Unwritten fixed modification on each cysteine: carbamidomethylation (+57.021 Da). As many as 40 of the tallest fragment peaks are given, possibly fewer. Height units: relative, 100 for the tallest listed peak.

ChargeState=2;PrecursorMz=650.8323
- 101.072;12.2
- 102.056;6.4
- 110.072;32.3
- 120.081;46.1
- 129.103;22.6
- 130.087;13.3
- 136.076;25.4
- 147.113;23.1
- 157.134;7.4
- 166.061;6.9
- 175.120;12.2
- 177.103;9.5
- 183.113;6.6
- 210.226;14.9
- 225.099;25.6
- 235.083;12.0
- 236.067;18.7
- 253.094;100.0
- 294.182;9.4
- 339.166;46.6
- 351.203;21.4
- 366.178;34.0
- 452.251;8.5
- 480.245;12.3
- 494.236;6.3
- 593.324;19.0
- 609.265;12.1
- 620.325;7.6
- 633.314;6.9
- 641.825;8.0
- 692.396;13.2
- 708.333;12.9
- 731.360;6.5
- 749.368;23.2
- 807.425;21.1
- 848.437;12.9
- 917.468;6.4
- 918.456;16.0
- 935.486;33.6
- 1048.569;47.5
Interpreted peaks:
| m/z | ion |
|---|---|
| 147.113 | y1+ |
| 294.182 | y2+ |
| 351.203 | y3+ |
| 480.245 | y4+ |
| 593.324 | y5+ |
| 692.396 | y6+ |
| 807.425 | y7+ |
| 935.486 | y8+ |
| 1048.569 | y9+ |
| 253.094 | b2+ |
| 366.178 | b3+ |
| 494.236 | b4+ |
| 609.265 | b5+ |
| 708.333 | b6+ |
| 129.103 | y1-H2O+ |
| 130.087 | y1-NH3+ |
| 917.468 | y8-H2O+ |
| 918.456 | y8-NH3+ |
| 235.083 | b2-H2O+ |
| 236.067 | b2-NH3+ |
| 225.099 | a2+ |
| 641.825 | prec-H2O++ |
| 101.072 | imm(Q) |
| 102.056 | imm(E) |
| 110.072 | imm(H) |
| 120.081 | imm(F) |
Match: N(deam)HLQDVLEGFK
Assignment confidence: 99%
Competing matches: none
Molecular formula: C58H89N15O19 | Theoretical neutral mass: 1299.6459 Da | Precursor mass error: +3.2 ppm | Share of listed intensity explained: 75% | Protein match: Keratin, type II cuticular Hb4 (KRT84, Q9NSB2) | Position in protein: 240-250 | Organism: Homo sapiens | Measured neutral mass: 1299.650 Da

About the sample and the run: The sample under study is from Homo sapiens. Sample conditions: material: stimulated saliva; extract: LysC and trypsin digest; method: nano-LC C18 reversed phase, Q Exactive HF, top12 DDA HCD. Proteins were digested with trypsin. Fragmentation type: HCD.